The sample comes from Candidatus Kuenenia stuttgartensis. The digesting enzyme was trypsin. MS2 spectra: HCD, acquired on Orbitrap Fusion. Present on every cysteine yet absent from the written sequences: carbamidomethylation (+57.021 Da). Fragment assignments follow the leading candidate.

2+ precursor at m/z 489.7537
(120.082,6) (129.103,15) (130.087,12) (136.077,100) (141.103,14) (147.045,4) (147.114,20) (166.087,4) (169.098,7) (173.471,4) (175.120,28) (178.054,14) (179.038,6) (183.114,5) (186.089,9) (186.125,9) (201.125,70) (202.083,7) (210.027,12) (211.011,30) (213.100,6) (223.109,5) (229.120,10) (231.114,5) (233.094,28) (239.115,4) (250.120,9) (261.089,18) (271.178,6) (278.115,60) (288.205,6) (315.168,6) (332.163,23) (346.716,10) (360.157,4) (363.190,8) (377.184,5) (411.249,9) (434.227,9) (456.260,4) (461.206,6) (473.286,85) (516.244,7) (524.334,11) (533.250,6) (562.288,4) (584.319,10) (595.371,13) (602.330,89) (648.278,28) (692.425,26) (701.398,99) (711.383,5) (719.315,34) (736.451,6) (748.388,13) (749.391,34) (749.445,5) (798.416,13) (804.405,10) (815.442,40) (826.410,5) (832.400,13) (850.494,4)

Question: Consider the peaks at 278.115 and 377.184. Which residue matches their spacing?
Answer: The observed gap, 99.069, agrees with the residue mass of valine (V), 99.068.

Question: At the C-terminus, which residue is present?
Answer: Arginine (R)

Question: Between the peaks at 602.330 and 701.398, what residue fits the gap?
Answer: A difference of 99.068 is observed; it matches valine (V), residue mass 99.068.

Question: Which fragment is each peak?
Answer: 136.077 Y immonium, 175.120 y1, 186.089 int(GQ), 201.125 int(VE-CO), 229.120 int(VE), 250.120 a2, 261.089 b2-NH3, 271.178 y2-NH3, 278.115 b2, 288.205 y2, 360.157 b3-NH3, 377.184 b3, 456.260 y4-NH3, 473.286 y4, 584.319 y5-H2O, 602.330 y5, 701.398 y6, 798.416 y7-NH3, 815.442 y7

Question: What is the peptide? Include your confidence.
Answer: YNVEGQLR
Reliability: 0.99
Lower-ranked matches: none

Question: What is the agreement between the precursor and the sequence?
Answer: m/z calculated: 489.7538. Resulting error: -0.2 ppm.

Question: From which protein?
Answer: Small ribosomal subunit protein uS13 (rpsM, Q1Q172, Kuenenia stuttgartiensis), residues 64 to 71.